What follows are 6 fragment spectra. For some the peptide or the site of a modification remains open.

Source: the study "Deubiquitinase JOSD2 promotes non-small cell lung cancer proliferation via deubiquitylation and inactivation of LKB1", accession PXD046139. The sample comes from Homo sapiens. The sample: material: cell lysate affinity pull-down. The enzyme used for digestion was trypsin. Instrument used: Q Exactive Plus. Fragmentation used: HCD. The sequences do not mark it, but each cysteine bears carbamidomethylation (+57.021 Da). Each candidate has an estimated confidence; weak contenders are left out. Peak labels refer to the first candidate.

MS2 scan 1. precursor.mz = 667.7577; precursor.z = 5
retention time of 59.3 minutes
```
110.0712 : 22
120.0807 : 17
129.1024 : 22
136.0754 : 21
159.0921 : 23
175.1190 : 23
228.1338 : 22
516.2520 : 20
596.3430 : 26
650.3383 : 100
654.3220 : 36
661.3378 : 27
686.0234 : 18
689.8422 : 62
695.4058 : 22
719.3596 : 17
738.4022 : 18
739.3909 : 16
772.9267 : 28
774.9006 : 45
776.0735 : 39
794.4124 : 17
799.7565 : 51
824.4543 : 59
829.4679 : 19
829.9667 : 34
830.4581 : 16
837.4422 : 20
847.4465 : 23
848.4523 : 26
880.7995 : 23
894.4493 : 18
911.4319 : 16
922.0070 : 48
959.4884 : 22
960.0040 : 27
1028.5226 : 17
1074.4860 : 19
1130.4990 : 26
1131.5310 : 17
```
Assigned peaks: 175.12 y1 +R; 894.45 y7; 516.25 y8^2 +H; 654.32 y10^2 +YL; 689.84 y11^2 +A; 774.90 y13^2 +GL; 959.49 y17^2; 719.36 y19^3 +TH; 776.07 y21^3 +AV; 799.76 y22^3 +A; 837.44 y23^3 +I; 596.34 b5; 695.41 b6 +V; 824.45 b7 +E; 772.93 b15^2; 829.47 b16^2 +L; 922.01 b18^2 +QG; 110.07 imm. H; 136.08 imm. Y; 829.97 b16^2+i
Top candidate: KPLQEVEIAAVTHGALQGLAYLHSHNMIHR with an M+1 precursor
ID confidence: 95%
Cleavages seen: 16 of 29 | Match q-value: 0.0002 | Species: Homo sapiens

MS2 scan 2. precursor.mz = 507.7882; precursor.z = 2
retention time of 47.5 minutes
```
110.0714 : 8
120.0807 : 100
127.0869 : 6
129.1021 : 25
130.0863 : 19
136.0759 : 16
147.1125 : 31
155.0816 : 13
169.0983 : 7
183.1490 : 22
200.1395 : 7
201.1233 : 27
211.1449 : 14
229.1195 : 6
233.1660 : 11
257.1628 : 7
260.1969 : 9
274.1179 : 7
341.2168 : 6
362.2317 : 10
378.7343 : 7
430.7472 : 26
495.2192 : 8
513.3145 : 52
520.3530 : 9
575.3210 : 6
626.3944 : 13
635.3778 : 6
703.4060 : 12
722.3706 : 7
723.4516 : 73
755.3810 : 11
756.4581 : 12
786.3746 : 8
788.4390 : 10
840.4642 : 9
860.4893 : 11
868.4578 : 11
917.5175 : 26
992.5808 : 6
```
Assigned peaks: 147.11 y1 +K; 260.20 y2 +L; 520.35 y4 +FL; 635.38 y5 +D; 860.49 y7 +PQ; 430.75 y7^2; 917.52 y8 +G; 155.08 b2 +PG; 495.22 b5 +PQD; 755.38 b7 +FL; 868.46 b8 +L; 129.10 y1-H2O; 130.09 y1-NH3; 127.09 a2; 840.46 a8; 120.08 imm. F
Top candidate: PGPQDFLLK
ID confidence: 90%
Cleavages seen: 6 of 8 | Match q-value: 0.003 | Species: Homo sapiens | Termini: one end was not made by the enzyme

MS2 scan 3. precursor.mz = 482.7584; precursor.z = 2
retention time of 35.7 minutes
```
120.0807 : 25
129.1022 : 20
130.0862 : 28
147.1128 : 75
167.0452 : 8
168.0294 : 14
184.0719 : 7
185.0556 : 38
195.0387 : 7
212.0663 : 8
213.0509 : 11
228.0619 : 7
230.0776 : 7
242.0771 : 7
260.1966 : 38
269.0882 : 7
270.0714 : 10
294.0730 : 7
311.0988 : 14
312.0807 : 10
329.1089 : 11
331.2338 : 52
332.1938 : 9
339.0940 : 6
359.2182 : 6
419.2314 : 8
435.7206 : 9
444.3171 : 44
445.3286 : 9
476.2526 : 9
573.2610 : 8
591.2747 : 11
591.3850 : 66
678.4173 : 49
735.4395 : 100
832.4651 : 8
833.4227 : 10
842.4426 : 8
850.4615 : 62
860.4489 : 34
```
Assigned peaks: 147.11 y1 +K; 260.20 y2 +I; 331.23 y3 +A; 444.32 y4 +L; 591.39 y5 +F; 678.42 y6 +S; 735.44 y7 +G; 850.46 y8 +N[+0.9840]; 230.08 b2 +NN[+0.9840]; 129.10 y1-H2O; 130.09 y1-NH3; 359.22 y7-H2O^2; 212.07 b2-H2O; 213.05 b2-NH3; 269.09 b3-H2O; 270.07 b3-NH3; 332.19 int. FLA; 419.23 int. SFLA; 120.08 imm. F
Top candidate: NN[+0.9840]GSFLAIK
ID confidence: 95%
Also possible: N[+0.9840]NGSFLAIK (5%)
Same sequence; the site is what is uncertain.
Cleavages seen: 8 of 8 | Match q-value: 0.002 | Species: Homo sapiens

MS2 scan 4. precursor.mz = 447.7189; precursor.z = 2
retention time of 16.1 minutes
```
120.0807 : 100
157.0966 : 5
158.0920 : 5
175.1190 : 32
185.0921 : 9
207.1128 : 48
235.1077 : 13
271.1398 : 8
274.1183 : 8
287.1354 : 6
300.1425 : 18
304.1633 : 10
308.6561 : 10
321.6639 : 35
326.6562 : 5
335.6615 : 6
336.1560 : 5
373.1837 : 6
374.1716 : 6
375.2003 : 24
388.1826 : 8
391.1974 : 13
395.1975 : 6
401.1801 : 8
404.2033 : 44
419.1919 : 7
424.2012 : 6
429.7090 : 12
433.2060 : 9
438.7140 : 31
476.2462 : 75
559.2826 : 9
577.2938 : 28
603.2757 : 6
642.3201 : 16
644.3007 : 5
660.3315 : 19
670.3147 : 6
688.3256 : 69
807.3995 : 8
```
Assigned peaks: 175.12 y1 +R; 304.16 y2 +E; 391.20 y3 +S; 577.29 y5 +SV; 660.33 y6 +T[-18.0106]; 235.11 b2 +YA; 158.09 y1-NH3; 287.14 y2-NH3; 373.18 y3-H2O; 374.17 y3-NH3; 559.28 y5-H2O; 642.32 y6-H2O; 321.66 y6-H2O^2; 207.11 a2; 438.71 precursor-H2O^2
Top candidate: YAT[-18.0106]SVSER
ID confidence: 55%
Also possible: YATS[-18.0106]VSER (30%); YATSVS[-18.0106]ER (5%)
Same sequence; the site is what is uncertain.
Species: Homo sapiens

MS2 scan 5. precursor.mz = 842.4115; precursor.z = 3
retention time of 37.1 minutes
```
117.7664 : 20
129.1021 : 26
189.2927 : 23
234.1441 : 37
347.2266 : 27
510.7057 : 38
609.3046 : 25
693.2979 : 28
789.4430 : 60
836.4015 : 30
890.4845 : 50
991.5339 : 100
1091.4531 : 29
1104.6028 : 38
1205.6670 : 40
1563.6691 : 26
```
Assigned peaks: 234.14 y2 +SK; 347.23 y3 +I; 789.44 y7; 890.48 y8 +T; 991.53 y9 +T; 1104.60 y10 +L; 1205.67 y11 +T; 510.71 b9^2; 1091.45 b10 +A; 129.10 y1-H2O; 836.40 precursor-H2O^3
Top candidate: SKADCPTMEAQTTLTTN[+0.9840]DIVISK
ID confidence: 85%
Also possible: something else (15%)
Cleavages seen: 9 of 22 | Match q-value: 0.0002 | Species: Homo sapiens

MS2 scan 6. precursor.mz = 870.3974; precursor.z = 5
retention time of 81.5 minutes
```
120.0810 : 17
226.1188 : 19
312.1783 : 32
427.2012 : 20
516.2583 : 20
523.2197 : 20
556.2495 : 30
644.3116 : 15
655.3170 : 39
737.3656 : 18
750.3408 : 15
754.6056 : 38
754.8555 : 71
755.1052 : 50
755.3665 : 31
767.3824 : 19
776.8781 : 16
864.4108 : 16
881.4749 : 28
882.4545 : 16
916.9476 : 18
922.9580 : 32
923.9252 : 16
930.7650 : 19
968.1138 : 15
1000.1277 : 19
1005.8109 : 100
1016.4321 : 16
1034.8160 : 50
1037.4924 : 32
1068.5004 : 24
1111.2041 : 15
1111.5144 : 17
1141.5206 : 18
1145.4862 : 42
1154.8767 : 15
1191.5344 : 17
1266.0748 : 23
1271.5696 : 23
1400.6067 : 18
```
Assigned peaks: 312.18 y2 +HR; 427.20 y3 +D; 556.25 y4 +E; 655.32 y5 +V; 882.45 y7 +QV; 1271.57 y10 +MEE; 1400.61 y11 +E; 750.34 y12^2 +V; 1141.52 y19^2; 930.77 y23^3; 1005.81 y25^3 +PQ; 1034.82 y26^3 +S; 516.26 b4; 644.31 b5 +Q; 1016.43 b8 +NEE; 1145.49 b9 +E; 737.37 y6-NH3; 226.12 int. PQ; 120.08 imm. F
Top candidate: LLCEQNEEEVSPQLFTFHEAVSQMVEMEEQVVEDHR with an M+2 precursor
ID confidence: 35%
Also possible: LLCEQNEEEVSPQLFTFHEAVSQ[+0.9840]MVEMEEQVVEDHR with an M+1 precursor (25%); LLCEQNEEEVSPQ[+0.9840]LFTFHEAVSQMVEMEEQVVEDHR with an M+1 precursor (20%); LLCEQN[+0.9840]EEEVSPQLFTFHEAVSQMVEMEEQVVEDHR with an M+1 precursor (5%)
A deamidated peptide is hard to tell from a heavier isotope of the unmodified one.
Species: Homo sapiens